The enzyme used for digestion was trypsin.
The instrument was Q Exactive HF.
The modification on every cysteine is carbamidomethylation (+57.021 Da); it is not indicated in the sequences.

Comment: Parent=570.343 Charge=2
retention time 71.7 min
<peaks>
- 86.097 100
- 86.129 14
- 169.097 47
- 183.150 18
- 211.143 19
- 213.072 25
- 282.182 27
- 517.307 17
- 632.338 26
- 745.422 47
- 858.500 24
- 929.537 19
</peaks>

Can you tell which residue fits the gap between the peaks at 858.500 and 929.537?
Observed 71.037, residue mass 71.037, matched to alanine (A).

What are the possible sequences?
LPALIDAGLTR 99%

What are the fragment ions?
[(86.10, "imm(L/I)"), (745.42, "y7+"), (169.10, "internal PA"), (282.18, "b3+"), (632.34, "y6+"), (858.50, "y8+"), (929.54, "y9+"), (211.14, "b2+"), (183.15, "a2+"), (517.31, "y5+")]

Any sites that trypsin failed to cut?
Missed cleavages: none.

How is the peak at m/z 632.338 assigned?
mz=632.338; ion=y6+; description=the last 6 residues (DAGLTR), charge 1+

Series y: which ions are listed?
y5, y6, y7, y8 and y9.